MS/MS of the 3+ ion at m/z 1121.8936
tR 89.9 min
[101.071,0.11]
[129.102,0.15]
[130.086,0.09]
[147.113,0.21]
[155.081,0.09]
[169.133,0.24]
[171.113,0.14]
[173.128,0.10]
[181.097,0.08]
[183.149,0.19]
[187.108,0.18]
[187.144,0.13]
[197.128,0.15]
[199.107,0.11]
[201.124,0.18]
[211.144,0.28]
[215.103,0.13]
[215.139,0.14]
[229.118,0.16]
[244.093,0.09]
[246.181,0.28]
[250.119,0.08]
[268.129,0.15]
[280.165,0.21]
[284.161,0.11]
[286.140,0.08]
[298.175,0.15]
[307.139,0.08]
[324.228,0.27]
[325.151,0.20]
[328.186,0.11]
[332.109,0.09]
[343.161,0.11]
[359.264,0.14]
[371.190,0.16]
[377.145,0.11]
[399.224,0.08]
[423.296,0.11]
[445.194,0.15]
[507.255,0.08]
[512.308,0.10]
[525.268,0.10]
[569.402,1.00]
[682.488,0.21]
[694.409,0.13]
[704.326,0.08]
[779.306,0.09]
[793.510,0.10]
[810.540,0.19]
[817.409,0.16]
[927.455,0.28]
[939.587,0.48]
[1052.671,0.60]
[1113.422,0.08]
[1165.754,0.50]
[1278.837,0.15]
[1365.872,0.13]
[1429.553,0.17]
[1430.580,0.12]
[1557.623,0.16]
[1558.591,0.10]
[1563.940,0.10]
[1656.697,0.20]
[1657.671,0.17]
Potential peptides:
* LTDDVANDHDSMDQVSGPTSLLIEQLPLIVK [fairly confident]
Modifications: none; Chemical formula: C145H239N37O52S; Monoisotopic mass: 3362.6916 Da; Backbone bonds with an ion: 15 of 30; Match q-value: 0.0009; Protein: Cullin-associated NEDD8-dissociated protein 1 (Cand1, Q9VKY2); Organism: Drosophila melanogaster
Fragment assignments:
147.11: y1
246.18: y2
359.26: y3
569.40: y5
682.49: y6
810.54: y7
939.59: y8
1052.67: y9
1165.75: y10
1278.84: y11
1365.87: y12
215.14: b2
445.19: b4
1429.55: b13
1557.62: b14
779.31: b14 2+
129.10: y1-H2O
130.09: y1-NH3
197.13: b2-H2O
187.14: a2
155.08: GP internal
171.11: VA internal
173.13: SL-CO internal
181.10: PT-H2O internal
183.15: LP-CO internal
187.11: VS internal
199.11: PT internal
201.12: SL internal
211.14: LP internal
215.10: DV internal
244.09: DQ internal
286.14: DVA internal
324.23: LPL internal
332.11: TDD internal
343.16: DQV internal
371.19: IEQ internal
399.22: PTSL internal
423.30: PLIV internal
512.31: PTSLL internal
101.07: Imm-Q

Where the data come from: The sample was prepared from Drosophila melanogaster. Protease for the digest: trypsin. Acquired on Q Exactive with HCD.